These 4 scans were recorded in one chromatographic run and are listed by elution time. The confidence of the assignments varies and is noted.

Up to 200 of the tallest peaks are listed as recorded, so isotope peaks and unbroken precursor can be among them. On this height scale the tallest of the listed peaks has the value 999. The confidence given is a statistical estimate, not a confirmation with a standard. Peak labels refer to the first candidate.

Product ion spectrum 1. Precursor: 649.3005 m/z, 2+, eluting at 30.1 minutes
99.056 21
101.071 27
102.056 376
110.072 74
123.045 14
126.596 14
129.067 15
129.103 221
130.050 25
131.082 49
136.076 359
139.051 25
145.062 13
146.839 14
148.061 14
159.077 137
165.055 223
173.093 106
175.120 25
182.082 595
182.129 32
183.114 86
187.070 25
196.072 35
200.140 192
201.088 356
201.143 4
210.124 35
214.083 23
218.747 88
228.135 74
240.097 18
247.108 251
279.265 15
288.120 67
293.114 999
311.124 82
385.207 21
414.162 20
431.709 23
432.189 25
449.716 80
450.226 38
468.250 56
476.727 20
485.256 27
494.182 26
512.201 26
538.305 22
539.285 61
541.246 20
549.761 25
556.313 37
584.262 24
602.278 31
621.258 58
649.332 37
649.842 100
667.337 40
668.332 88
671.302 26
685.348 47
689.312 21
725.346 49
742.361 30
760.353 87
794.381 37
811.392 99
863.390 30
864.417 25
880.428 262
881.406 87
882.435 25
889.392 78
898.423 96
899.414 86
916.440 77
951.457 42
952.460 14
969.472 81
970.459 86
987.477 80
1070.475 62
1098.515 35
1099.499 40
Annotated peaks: 182.082 is y1, 311.124 is y2, 1070.475 is y10, 228.135 is b2, 556.313 is b5, 685.348 is b6, 742.361 is b7, 916.440 is b9, 987.477 is b10, 293.114 is y2-H2O, 210.124 is b2-H2O, 468.250 is b4-NH3, 538.305 is b5-H2O, 539.285 is b5-NH3, 667.337 is b6-H2O, 668.332 is b6-NH3, 725.346 is b7-NH3, 811.392 is b8-H2O, 898.423 is b9-H2O, 899.414 is b9-NH3, 449.716 is b9-H2O++, 969.472 is b10-H2O, 970.459 is b10-NH3, 1098.515 is b11-H2O, 1099.499 is b11-NH3, 549.761 is b11-H2O++, 101.071 is a1, 200.140 is a2, 131.082 is internal SA-CO, 145.062 is internal GS, 159.077 is internal SA, 173.093 is internal EA-CO, 187.070 is internal EG, 201.088 is internal EA, 288.120 is internal SAE, 102.056 is imm. E, 136.076 is imm. Y, 201.143 is a2 isotope
ID: QVKEAEGSSAEY
Estimated probability: 99%

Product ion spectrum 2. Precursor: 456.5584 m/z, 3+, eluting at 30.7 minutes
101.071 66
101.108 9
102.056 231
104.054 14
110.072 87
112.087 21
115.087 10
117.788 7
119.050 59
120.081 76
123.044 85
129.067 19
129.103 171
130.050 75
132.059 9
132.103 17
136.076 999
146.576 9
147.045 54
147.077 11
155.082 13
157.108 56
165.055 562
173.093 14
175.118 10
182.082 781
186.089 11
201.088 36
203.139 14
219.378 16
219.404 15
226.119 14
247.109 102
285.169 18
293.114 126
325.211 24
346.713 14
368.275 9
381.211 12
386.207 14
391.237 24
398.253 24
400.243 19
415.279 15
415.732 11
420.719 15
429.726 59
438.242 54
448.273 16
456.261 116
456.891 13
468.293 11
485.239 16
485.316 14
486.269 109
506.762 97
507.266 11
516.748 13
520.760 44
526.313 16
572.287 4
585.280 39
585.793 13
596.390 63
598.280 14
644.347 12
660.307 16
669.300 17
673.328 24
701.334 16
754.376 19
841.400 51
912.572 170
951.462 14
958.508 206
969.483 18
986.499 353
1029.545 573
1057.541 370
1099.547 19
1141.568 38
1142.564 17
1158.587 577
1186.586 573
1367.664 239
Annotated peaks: 182.082 is y1, 486.269 is b4, 386.207 is b6++, 429.726 is b7++, 986.499 is b8, 1057.541 is b9, 1186.586 is b10, 293.114 is y2-H2O, 420.719 is b7-H2O++, 969.483 is b8-NH3, 485.239 is b8-NH3++, 520.760 is b9-NH3++, 585.280 is b10-NH3++, 958.508 is a8, 1029.545 is a9, 1158.587 is a10, 1367.664 is parent, 173.093 is internal AE-CO, 201.088 is internal AE, 101.071 is imm. Q, 102.056 is imm. E, 112.087 is imm. R-NH3, 136.076 is imm. Y
ID: RTLDRESQAEY
Estimated probability: 95%

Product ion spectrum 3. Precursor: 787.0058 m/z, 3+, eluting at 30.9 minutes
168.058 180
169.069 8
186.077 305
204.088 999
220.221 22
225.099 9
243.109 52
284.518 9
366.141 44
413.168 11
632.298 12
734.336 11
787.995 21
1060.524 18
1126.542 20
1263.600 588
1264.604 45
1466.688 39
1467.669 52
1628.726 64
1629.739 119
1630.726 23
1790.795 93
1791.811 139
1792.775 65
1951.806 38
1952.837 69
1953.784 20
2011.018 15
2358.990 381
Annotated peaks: no assignments
ID: unidentified

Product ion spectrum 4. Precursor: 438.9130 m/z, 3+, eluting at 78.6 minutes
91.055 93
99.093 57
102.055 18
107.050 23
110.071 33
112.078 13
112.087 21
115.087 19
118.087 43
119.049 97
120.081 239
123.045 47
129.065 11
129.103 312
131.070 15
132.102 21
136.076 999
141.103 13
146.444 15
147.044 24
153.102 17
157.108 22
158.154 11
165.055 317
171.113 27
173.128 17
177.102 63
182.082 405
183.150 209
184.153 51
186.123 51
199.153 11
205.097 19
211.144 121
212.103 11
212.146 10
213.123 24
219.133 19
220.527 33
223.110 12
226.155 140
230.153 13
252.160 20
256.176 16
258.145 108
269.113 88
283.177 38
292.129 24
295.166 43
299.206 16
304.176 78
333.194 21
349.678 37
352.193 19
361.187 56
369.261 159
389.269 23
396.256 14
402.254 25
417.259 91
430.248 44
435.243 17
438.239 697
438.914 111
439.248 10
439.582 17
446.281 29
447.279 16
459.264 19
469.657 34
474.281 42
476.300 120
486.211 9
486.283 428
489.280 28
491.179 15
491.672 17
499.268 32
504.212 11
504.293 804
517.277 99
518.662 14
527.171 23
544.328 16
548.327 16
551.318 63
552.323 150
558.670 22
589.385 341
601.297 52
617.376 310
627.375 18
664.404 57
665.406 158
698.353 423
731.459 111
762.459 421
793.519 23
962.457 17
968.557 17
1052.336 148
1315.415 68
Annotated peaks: 182.082 is y1, 269.113 is y2, 601.297 is y5, 698.353 is y6, 349.678 is y6++, 304.176 is b2, 417.259 is b3, 504.293 is b4, 617.376 is b5, 486.283 is b4-H2O, 389.269 is a3, 476.300 is a4, 589.385 is a5, 438.914 is parent+++, 177.102 is internal GF-CO, 183.150 is internal IP-CO, 186.123 is internal KG, 205.097 is internal GF, 211.144 is internal IP, 226.155 is internal PK, 283.177 is internal PKG, 292.129 is internal GFS, 333.194 is internal KGF, 517.277 is internal PKGFS, 112.087 is imm. R-NH3, 120.081 is imm. F, 136.076 is imm. Y, 184.153 is internal IP-CO isotope, 212.146 is internal IP isotope, 439.248 is parent+++ isotope
ID: RFLSIPKGFSY
Estimated probability: 98%

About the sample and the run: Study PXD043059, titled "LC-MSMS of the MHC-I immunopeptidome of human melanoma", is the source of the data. Organism of origin: Homo sapiens. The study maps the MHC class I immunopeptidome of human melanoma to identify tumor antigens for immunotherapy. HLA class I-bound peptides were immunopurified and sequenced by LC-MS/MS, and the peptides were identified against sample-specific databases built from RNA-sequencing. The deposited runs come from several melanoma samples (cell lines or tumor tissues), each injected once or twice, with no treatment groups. Experimental condition: extract: MHC class I immunoprecipitated peptides. Digestion enzyme: none used. MS/MS acquired on orbitrap.